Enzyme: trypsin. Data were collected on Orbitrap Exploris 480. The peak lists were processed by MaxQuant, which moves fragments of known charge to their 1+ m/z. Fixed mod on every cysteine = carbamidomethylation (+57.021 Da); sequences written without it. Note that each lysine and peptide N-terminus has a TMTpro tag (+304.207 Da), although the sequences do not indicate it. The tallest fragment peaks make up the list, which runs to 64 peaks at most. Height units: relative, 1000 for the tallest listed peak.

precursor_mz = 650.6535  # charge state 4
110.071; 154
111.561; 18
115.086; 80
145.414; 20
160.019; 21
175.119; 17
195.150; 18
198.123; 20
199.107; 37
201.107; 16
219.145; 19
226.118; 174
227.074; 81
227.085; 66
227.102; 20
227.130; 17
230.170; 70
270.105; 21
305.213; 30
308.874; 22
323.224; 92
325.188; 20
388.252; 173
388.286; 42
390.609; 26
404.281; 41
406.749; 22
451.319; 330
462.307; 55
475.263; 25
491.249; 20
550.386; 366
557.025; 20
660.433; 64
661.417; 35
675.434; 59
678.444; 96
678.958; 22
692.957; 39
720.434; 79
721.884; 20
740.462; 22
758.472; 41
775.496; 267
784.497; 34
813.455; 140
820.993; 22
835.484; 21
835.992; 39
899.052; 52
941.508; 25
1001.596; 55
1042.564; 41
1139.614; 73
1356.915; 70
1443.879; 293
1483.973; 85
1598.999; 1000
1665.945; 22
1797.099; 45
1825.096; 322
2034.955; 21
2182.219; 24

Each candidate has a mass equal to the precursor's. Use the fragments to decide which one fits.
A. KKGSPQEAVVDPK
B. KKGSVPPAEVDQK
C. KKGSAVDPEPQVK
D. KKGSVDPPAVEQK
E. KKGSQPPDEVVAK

KKGSAVDPEPQVK, option C.

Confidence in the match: 0.99
Annotation: {"y1+": 451.319, "y2+": 550.386, "y3+": 678.444, "y4+": 775.496, "y4++": 388.252, "y6+": 1001.596, "b2+++": 390.609, "b5++": 692.957, "b5+++": 462.307, "b6+": 1483.973, "b7+": 1598.999, "b9+": 1825.096, "y3-H2O+": 660.433, "y3-NH3+": 661.417, "y4-NH3+": 758.472, "a9+": 1797.099, "int(PQ-CO)": 198.123, "int(PE-CO)": 199.107, "int(PQ)": 226.118, "int(PE)": 227.102, "int(PQV)": 325.188, "intact tag": 305.213}